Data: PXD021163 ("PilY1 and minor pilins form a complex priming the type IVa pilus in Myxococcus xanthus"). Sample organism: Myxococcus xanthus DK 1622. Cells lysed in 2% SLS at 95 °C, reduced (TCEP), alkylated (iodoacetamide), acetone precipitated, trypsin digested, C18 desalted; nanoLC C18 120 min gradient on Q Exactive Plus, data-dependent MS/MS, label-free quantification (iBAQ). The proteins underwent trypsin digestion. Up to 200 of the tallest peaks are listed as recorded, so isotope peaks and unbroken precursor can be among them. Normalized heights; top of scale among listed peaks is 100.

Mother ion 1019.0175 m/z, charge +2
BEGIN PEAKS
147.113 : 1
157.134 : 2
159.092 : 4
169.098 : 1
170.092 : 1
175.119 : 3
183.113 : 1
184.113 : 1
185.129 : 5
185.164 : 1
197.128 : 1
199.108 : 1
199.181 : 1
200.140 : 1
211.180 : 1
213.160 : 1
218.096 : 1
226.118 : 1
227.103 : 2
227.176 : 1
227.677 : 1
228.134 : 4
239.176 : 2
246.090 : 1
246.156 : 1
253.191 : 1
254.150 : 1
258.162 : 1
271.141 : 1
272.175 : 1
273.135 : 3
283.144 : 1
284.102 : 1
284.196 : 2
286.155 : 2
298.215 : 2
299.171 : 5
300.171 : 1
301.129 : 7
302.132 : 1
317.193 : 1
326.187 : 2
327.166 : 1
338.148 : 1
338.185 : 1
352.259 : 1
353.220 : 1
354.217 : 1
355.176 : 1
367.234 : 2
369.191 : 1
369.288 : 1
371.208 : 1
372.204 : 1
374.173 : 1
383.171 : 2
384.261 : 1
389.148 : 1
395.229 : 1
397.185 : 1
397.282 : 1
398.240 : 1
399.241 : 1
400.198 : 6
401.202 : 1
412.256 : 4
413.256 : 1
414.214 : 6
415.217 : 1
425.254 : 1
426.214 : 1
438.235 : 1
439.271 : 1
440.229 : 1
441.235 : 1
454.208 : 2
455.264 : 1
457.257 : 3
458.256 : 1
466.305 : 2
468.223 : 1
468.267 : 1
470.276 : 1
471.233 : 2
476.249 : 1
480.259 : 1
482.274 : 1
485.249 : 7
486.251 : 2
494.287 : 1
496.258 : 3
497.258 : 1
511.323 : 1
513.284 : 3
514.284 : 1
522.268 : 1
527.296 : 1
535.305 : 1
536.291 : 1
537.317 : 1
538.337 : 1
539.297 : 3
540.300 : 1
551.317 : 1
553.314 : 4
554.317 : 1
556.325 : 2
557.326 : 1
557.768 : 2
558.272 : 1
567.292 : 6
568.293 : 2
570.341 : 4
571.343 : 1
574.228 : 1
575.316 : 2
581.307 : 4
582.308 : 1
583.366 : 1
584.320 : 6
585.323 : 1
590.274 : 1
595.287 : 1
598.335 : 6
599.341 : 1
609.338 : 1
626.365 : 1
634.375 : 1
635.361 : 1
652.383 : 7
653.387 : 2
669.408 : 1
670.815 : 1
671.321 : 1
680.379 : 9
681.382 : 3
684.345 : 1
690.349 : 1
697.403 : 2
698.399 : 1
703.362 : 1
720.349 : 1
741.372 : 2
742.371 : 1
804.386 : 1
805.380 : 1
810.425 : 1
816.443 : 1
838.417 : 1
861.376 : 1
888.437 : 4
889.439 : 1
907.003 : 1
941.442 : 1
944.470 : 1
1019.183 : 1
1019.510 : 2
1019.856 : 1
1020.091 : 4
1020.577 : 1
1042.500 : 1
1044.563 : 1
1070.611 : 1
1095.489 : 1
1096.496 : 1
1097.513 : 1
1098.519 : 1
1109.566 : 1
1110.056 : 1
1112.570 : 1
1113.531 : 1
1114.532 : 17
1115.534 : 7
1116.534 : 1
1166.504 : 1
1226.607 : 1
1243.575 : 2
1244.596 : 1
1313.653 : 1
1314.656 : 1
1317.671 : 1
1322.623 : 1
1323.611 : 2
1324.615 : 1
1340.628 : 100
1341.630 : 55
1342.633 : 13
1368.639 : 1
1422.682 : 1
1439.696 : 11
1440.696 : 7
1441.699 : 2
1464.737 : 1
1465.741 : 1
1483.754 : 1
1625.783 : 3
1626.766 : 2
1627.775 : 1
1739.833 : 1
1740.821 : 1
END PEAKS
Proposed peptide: LALNWVPEPEFGGFYAAR
How sure: very high, 99%
Modifications: none | Elemental formula: C98H137N23O25 | Calculated monoisotopic mass: 2036.0156 Da | Error: +2.4 ppm | Intensity explained: 74% | Cleavages seen: 14 of 17 | Protein: Thiamine pyrimidine synthase (MXAN_2831, Q1D8I1) | Measured neutral mass: 2036.020 Da | Order taken from the database: L1-A2, P9-E10, G13-F14
Assignments:
m/z 157.134: a2
m/z 159.092: imm. W
m/z 175.119: y1
m/z 185.129: b2
m/z 197.128: internal VP
m/z 199.108: internal PE-28
m/z 200.140: internal LN-28
m/z 227.103: internal PE
m/z 228.134: internal LN
m/z 246.156: y2
m/z 258.162: internal WV-28
m/z 273.135: internal NW-28
m/z 286.155: internal WV
m/z 298.215: b3
m/z 299.171: internal ALN
m/z 301.129: internal NW
m/z 302.132: internal NW 13C
m/z 317.193: y3
m/z 374.173: internal PEF
m/z 384.261: a4
m/z 395.229: b4-17
m/z 400.198: internal NWV
m/z 401.202: internal NWV 13C
m/z 412.256: b4
m/z 413.256: b4 13C
m/z 414.214: internal LNW
m/z 415.217: internal LNW 13C
m/z 480.259: y4
m/z 485.249: internal ALNW
m/z 486.251: internal ALNW 13C
m/z 513.284: internal LNWV
m/z 514.284: internal LNWV 13C
m/z 557.768: y10(2+)
m/z 558.272: y10(2+) 13C
m/z 570.341: a5
m/z 571.343: a5 13C
m/z 581.307: b5-17
m/z 582.308: b5-17 13C
m/z 598.335: b5
m/z 599.341: b5 13C
m/z 669.408: a6
m/z 670.815: y12(2+)
m/z 671.321: y12(2+) 13C
m/z 680.379: b6-17
m/z 681.382: b6-17 13C
m/z 684.345: y6
m/z 697.403: b6
m/z 720.349: y13(2+)
m/z 741.372: y7
m/z 742.371: y7 13C
m/z 804.386: y14-18(2+)
m/z 888.437: y8
m/z 889.439: y8 13C
m/z 1097.513: y10-17
m/z 1098.519: y10-17 13C
m/z 1114.532: y10
m/z 1115.534: y10 13C
m/z 1116.534: y10 13C2
m/z 1243.575: y11
m/z 1322.623: y12-18
m/z 1323.611: y12-17
m/z 1324.615: y12-17 13C
m/z 1340.628: y12
m/z 1341.630: y12 13C
m/z 1342.633: y12 13C2
m/z 1422.682: y13-17
m/z 1439.696: y13
m/z 1440.696: y13 13C
m/z 1441.699: y13 13C2
m/z 1625.783: y14
m/z 1739.833: y15